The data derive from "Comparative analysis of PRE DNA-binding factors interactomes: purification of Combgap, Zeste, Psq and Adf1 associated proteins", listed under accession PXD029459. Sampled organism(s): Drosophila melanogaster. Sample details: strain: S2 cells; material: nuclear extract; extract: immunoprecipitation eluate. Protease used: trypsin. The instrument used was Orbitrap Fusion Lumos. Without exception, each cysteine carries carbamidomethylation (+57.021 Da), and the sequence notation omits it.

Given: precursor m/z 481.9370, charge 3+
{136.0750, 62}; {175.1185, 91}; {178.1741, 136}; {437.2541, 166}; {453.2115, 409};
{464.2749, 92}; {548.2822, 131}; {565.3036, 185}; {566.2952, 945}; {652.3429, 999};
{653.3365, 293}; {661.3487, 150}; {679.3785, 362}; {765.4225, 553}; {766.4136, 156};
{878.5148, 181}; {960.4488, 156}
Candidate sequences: {"HTDVLILSQYVR": "99%"}
PTMs: none | Precursor error: +0.7 ppm | Species: Drosophila melanogaster | Order not shown by the fragments: H1-V4, Y10-V11
Fragment annotation: 136.0750 -> imm(Y) | 175.1185 -> y1 | 437.2541 -> y3 | 453.2115 -> b4 | 548.2822 -> b5-H2O | 565.3036 -> y4 | 566.2952 -> b5 | 652.3429 -> y5 | 679.3785 -> b6 | 765.4225 -> y6 | 878.5148 -> y7